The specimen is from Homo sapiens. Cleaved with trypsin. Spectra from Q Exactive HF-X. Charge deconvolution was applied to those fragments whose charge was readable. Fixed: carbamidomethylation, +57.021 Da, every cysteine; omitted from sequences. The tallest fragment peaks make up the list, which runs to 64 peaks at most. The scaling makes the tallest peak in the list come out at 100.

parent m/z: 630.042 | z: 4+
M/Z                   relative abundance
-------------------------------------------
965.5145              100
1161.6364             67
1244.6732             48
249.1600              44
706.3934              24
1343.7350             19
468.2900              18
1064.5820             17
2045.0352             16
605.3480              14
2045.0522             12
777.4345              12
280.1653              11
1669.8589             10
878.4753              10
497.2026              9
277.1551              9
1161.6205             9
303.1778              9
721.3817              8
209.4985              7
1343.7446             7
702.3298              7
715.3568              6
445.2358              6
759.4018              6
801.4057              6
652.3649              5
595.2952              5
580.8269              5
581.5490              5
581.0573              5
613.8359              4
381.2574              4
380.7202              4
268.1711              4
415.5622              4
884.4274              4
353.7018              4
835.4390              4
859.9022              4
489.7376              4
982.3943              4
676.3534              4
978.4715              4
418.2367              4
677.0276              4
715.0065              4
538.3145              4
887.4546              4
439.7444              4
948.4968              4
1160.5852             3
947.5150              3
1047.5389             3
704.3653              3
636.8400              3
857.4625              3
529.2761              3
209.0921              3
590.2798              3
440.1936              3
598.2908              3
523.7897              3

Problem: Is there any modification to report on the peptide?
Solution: Yes, list a SILAC label on K3, phosphorylation on S6, phosphorylation on T10 and a heavy SILAC label on R21.

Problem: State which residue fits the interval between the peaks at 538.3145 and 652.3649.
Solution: Gap: 114.0504 | Match: asparagine (N) | Residue mass: 114.0429

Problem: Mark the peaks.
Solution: a2 = 249.1600 | y2 = 268.1711 | b2 = 277.1551 | y5++ = 303.1778 | y6++ = 353.7018 | y3 = 381.2574 | y8++ = 439.7444 | y4 = 468.2900 | b8-H3PO4++ = 489.7376 | y10-H2O++ = 523.7897 | b4 = 538.3145 | y5 = 605.3480 | b5 = 652.3649 | y6 = 706.3934 | b6-H3PO4 = 721.3817 | y7 = 777.4345 | y8 = 878.4753 | y9-NH3 = 948.4968 | y9 = 965.5145 | b8-H3PO4 = 978.4715 | y10 = 1064.5820 | y11 = 1161.6364 | y12-H3PO4 = 1244.6732 | y13-H3PO4 = 1343.7350

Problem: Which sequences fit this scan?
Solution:
1. YIK[+4.0251]ENS[+79.9663]PCVT[+79.9663]PVSTATHSLSR[+6.0201] | 0.99

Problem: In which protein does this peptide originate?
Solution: Retinoblastoma-like protein 2 (RBL2, Q08999), residues 408 to 428.